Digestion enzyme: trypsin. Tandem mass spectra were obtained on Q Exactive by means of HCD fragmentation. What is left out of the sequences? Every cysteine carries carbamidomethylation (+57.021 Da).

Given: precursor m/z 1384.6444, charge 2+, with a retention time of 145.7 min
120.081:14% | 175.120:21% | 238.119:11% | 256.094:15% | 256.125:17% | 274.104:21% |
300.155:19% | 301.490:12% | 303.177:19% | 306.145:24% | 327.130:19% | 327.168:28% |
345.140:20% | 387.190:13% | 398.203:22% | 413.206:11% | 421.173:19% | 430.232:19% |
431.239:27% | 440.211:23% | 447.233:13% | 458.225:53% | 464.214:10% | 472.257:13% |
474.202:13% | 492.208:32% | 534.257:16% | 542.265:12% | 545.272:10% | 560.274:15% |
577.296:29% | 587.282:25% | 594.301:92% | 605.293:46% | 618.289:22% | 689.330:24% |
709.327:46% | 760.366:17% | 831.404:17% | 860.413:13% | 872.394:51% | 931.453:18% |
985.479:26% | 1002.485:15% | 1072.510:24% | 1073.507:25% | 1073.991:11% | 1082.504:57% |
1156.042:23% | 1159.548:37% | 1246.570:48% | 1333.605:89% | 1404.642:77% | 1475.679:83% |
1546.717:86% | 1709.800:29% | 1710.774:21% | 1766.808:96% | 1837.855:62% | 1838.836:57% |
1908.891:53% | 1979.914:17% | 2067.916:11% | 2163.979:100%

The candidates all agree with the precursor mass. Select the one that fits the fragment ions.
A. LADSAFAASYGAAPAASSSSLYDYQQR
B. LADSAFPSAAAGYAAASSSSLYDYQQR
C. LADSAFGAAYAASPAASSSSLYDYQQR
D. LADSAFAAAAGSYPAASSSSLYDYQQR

B, which is LADSAFPSAAAGYAAASSSSLYDYQQR. How many b and y ions match? 20 for A, 29 for B, 20 for C and 20 for D.

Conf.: near certain, 99%
Annotated peaks: [(120.081, "immonium F"), (175.120, "y1"), (256.094, "internal ADS-H2O"), (274.104, "internal ADS"), (300.155, "b3"), (303.177, "y2"), (306.145, "internal SAF"), (327.168, "internal PSAA"), (345.140, "internal ADSA"), (387.190, "b4"), (398.203, "internal PSAAA"), (421.173, "internal DSAF"), (430.232, "a5"), (431.239, "y3"), (440.211, "b5-H2O"), (458.225, "b5"), (577.296, "a6"), (587.282, "b6-H2O"), (594.301, "y4"), (605.293, "b6"), (709.327, "y5"), (860.413, "b9"), (872.394, "y6"), (931.453, "b10"), (985.479, "y7"), (1002.485, "b11"), (1072.510, "y8"), (1073.507, "y21-H2O++"), (1073.991, "y21-NH3++"), (1082.504, "y21++"), (1156.042, "y22++"), (1159.548, "y9"), (1246.570, "y10"), (1333.605, "y11"), (1404.642, "y12"), (1475.679, "y13"), (1546.717, "y14"), (1709.800, "y15"), (1766.808, "y16"), (1837.855, "y17"), (1908.891, "y18"), (1979.914, "y19"), (2163.979, "y21")]